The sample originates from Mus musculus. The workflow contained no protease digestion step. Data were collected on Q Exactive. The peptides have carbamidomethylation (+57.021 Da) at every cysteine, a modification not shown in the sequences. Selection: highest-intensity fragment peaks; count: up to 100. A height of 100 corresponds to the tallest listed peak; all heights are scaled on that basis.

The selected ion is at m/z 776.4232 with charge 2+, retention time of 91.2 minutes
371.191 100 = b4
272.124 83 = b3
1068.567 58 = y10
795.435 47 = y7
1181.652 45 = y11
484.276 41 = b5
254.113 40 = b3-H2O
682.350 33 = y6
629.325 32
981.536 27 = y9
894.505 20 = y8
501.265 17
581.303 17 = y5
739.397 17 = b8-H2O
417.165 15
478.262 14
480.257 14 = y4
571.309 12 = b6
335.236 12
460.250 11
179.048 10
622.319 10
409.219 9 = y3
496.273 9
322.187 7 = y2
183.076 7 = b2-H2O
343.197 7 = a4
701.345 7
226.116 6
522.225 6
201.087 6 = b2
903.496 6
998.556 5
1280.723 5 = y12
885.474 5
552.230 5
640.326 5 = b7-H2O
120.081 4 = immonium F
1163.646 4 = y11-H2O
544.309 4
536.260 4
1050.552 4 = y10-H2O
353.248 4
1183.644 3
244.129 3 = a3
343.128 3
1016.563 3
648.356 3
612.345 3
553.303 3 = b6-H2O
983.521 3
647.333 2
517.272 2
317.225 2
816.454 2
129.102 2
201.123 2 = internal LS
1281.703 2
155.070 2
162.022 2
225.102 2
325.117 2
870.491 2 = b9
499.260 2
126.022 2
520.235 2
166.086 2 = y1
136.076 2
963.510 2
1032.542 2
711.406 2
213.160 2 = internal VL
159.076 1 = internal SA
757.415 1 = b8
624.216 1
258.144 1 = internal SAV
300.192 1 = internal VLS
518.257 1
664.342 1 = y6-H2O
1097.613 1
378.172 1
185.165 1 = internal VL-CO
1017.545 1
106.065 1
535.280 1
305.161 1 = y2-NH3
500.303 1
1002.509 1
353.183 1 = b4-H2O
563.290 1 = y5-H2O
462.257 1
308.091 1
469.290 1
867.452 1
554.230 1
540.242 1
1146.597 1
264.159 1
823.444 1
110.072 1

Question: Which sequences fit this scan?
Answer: [Acetyl]-ASAVLSSVLTTASRF
Probability correct: 99%

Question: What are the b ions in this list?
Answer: b2, b3, b4, b5, b6, b8 and b9.